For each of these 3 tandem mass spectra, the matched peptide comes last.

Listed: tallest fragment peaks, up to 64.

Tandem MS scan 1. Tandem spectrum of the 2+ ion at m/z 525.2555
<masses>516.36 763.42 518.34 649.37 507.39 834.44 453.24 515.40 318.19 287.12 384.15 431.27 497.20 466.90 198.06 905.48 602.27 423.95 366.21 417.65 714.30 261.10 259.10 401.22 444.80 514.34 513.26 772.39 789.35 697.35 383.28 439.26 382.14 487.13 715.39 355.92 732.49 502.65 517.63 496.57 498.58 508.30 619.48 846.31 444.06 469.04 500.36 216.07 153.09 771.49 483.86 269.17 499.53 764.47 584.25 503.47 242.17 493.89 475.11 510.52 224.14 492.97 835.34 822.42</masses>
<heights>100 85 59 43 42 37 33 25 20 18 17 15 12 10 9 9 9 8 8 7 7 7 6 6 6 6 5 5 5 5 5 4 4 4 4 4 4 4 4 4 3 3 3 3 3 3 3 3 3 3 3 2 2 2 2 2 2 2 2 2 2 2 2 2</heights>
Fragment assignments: 261.10 is y3 +GGK | 318.19 is y4 +G | 431.27 is y5 +L | 518.34 is y6 +S | 649.37 is y7 +M | 763.42 is y8 +N | 834.44 is y9 +A | 905.48 is y10 +A | 453.24 is y10(2+) | 497.20 is y11(2+) +S | 216.07 is b3 +GSA | 287.12 is b4 +A | 401.22 is b5 +N | 732.49 is b8 +MSL | 789.35 is b9 +G | 846.31 is b10 +G | 500.36 is y6-H2O | 198.06 is b3-H2O | 269.17 is b4-H2O | 383.28 is b5-H2O | 384.15 is b5-NH3 | 602.27 is b7-NH3 | 714.30 is b8-H2O | 772.39 is b9-NH3 | 259.10 is a4 | 516.36 is precursor-H2O(2+) | 764.47 is y8 iso1 | 835.34 is y9 iso1
Plausible peptides: {"GSAANMSLGGGK": "99%"}
Bond coverage: 10 of 11
Order not fixed by the main ion series: G11-K12

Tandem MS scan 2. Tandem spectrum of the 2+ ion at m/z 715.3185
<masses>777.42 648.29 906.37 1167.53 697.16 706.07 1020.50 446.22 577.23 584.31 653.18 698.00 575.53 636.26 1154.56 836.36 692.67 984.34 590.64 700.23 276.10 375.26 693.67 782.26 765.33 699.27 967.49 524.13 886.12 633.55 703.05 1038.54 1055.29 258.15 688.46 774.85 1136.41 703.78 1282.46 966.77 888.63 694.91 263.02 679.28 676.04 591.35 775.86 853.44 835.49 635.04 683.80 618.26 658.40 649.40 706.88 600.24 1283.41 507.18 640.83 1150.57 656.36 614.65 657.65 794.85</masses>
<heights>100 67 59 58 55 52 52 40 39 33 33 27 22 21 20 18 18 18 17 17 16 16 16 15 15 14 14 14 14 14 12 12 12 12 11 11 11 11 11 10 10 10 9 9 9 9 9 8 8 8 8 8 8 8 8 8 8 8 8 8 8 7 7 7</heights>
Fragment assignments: 276.10 is y2 +EK | 375.26 is y3 +V | 446.22 is y4 +A | 577.23 is y5 +M | 648.29 is y6 +A | 777.42 is y7 +E | 906.37 is y8 +E | 1020.50 is y9 +N | 1167.53 is y10 +F | 584.31 is y10(2+) | 1282.46 is y11 +D | 263.02 is b2 +FD | 524.13 is b4 +FN | 653.18 is b5 +E | 782.26 is b6 +E | 853.44 is b7 +A | 984.34 is b8 +M | 1055.29 is b9 +A | 1154.56 is b10 +V | 258.15 is y2-H2O | 1150.57 is y10-NH3 | 507.18 is b4-NH3 | 636.26 is b5-NH3 | 765.33 is b6-NH3 | 836.36 is b7-NH3 | 1136.41 is b10-H2O | 706.07 is precursor-H2O(2+) | 649.40 is y6 iso1
Plausible peptides: {"FDFNEEAMAVEK": "99%"}
Bond coverage: 10 of 11
Order not fixed by the main ion series: E11-K12

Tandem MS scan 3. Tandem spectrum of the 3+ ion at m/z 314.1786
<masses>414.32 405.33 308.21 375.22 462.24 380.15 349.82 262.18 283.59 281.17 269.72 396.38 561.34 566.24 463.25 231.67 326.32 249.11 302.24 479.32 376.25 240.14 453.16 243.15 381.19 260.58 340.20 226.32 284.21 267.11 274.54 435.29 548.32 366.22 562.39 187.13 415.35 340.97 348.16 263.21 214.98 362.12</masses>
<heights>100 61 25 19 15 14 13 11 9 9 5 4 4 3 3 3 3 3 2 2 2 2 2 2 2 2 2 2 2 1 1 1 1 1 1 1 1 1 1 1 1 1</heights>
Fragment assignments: 262.18 is y2 +SR | 375.22 is y3 +L | 462.24 is y4 +S | 561.34 is y5 +V | 281.17 is y5(2+) | 349.82 is y6(2+) +H | 414.32 is y7(2+) +E | 380.15 is b3 +IEH | 479.32 is b4 +V | 240.14 is b4(2+) | 566.24 is b5 +S | 283.59 is b5(2+) | 405.33 is y7-H2O(2+) | 308.21 is precursor-H2O(3+) | 376.25 is y3 iso1 | 381.19 is b3 iso1 | 463.25 is y4 iso1 | 562.39 is y5 iso1
Plausible peptides: {"IEHVSLSR": "98%"}
Bond coverage: 6 of 7
Order not fixed by the main ion series: S7-R8

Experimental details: The protease here was trypsin. The spectra come from LTQ Orbitrap Elite, and fragmentation was by CID. Fragments were measured at unit resolution, so match them within 0.5 m/z.